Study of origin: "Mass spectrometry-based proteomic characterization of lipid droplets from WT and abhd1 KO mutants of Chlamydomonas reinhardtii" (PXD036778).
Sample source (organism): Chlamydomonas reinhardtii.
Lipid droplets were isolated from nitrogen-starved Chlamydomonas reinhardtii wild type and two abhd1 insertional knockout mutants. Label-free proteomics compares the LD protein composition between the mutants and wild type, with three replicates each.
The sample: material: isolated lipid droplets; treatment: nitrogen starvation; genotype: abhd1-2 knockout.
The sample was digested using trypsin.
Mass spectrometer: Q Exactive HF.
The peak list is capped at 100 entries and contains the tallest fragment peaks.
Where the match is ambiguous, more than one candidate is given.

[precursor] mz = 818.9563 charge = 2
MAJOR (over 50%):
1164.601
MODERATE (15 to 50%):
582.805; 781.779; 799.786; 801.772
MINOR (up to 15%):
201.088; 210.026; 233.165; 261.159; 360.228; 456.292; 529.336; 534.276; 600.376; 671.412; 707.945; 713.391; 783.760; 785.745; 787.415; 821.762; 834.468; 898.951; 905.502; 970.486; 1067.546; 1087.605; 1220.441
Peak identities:
y4 456.29
y7 713.39
y10 970.49
y11 1067.55
y11^2 534.28
y12 1164.60
y12^2 582.81
b2 261.16
b3 360.23
a2 233.17
AE internal 201.09
Best match: IFVLPPAGEGAEPLAR, good, 90%
Elemental formula: C76H121N19O21 | Calculated monoisotopic mass: 1635.8984 Da | Error: -0.2 ppm | Intensity explained: 57% | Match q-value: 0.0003 | Protein: DAGKc domain-containing protein (CHLRE_12g530550v5, A0A2K3D4S3) | Residues the ladder does not order: I1-F2, A7-E9, G10-E12, P13-R16